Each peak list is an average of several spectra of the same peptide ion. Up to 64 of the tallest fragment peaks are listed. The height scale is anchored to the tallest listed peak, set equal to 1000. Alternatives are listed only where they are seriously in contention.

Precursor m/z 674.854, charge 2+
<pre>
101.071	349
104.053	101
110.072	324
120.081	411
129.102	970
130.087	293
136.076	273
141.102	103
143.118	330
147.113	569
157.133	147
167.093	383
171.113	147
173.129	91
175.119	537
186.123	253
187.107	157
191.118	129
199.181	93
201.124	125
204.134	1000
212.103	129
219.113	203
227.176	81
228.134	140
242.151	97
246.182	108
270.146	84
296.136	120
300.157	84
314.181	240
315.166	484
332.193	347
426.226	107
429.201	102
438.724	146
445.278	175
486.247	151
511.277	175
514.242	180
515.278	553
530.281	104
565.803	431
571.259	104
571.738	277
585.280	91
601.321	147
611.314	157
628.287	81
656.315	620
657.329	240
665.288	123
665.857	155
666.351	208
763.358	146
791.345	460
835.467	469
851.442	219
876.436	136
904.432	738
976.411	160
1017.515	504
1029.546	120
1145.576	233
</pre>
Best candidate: FATHGGY(cam)LLQGK
Match confidence: 99%
Modifications: carbamidomethylation on Y7
Formula: C62H93N17O17
Calculated mass: 1347.6935 Da
Cleavages seen: 10 of 11
Marked peaks:
<pre>
101.071	349 <imm Q>
104.053	101 <unassigned>
110.072	324 <imm H>
120.081	411 <imm F>
129.102	970 <y1-H2O>
130.087	293 <y1-NH3>
136.076	273 <imm Y>
141.102	103 <unassigned>
143.118	330 <unassigned>
147.113	569 <y1>
157.133	147 <unassigned>
167.093	383 <unassigned>
171.113	147 <unassigned>
173.129	91 <unassigned>
175.119	537 <unassigned>
186.123	253 <y2-H2O>
187.107	157 <y2-NH3>
191.118	129 <a2>
199.181	93 <int LL-CO>
201.124	125 <unassigned>
204.134	1000 <y2>
212.103	129 <unassigned>
219.113	203 <b2>
227.176	81 <int LL>
228.134	140 <unassigned>
242.151	97 <int LQ>
246.182	108 <unassigned>
270.146	84 <unassigned>
296.136	120 <int THG>
300.157	84 <unassigned>
314.181	240 <y3-H2O>
315.166	484 <y3-NH3>
332.193	347 <y3>
426.226	107 <unassigned>
429.201	102 <unassigned>
438.724	146 <unassigned>
445.278	175 <y4>
486.247	151 <a5>
511.277	175 <unassigned>
514.242	180 <b5>
515.278	553 <y9^2>
530.281	104 <unassigned>
565.803	431 <y10^2>
571.259	104 <b6>
571.738	277 <unassigned>
585.280	91 <unassigned>
601.321	147 <y11^2>
611.314	157 <unassigned>
628.287	81 <unassigned>
656.315	620 <unassigned>
657.329	240 <unassigned>
665.288	123 <unassigned>
665.857	155 <unassigned>
666.351	208 <unassigned>
763.358	146 <a7>
791.345	460 <b7>
835.467	469 <y7>
851.442	219 <unassigned>
876.436	136 <a8>
904.432	738 <b8>
976.411	160 <unassigned>
1017.515	504 <b9>
1029.546	120 <y9>
1145.576	233 <b10>
</pre>

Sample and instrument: Sample from Escherichia coli. Fragmentation method: HCD.